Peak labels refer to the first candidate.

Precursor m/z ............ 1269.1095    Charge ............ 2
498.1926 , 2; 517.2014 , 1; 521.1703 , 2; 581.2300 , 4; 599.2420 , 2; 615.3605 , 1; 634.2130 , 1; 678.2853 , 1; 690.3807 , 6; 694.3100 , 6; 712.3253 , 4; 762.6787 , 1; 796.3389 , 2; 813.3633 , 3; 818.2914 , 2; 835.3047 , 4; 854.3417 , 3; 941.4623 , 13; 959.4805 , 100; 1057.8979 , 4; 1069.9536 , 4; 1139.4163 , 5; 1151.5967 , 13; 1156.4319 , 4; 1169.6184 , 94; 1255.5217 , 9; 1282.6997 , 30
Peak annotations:
690.3807 → y6
959.4805 → y9
1169.6184 → y11
1282.6997 → y12
581.2300 → b5
854.3417 → b8
1156.4319 → b11
1255.5217 → b12
941.4623 → y9-H2O
1151.5967 → y11-H2O
1139.4163 → b11-NH3
498.1926 → PGDNN internal
599.2420 → PGDNNT internal
Putative peptide: VSFSC(+57.02)GTDMGNVLPLPGDNNTITK
Confidence in the match: very likely, 90%
PTMs: carbamidomethylation on C5
Molecular formula: C107H173N29O38S2
Error: +4.2 ppm
Matched intensity: 88%
Bond coverage: 7 of 23
Protein match: SRS52A (BN1205_100430, B6K9I7)
Residues: 65-88
Protein's organism: Toxoplasma gondii
Neutral mass: 2536.204 Da

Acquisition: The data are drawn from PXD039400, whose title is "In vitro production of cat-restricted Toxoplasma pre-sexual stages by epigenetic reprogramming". Species listed for the study: Homo sapiens and Toxoplasma gondii RH. Sample conditions: strain: RH AP2XII-1 mAID / AP2XI-2 mAID; material: infected human foreskin fibroblast cells; genotype: AP2XII-1 and AP2XI-2 conditional double knockdown (auxin-inducible degron); treatment: indole-3-acetic acid (AP2 depletion); time: 48 h; medium: DMEM with 10% fetal bovine serum. The protease used was trypsin. The instrument was Q Exactive HF.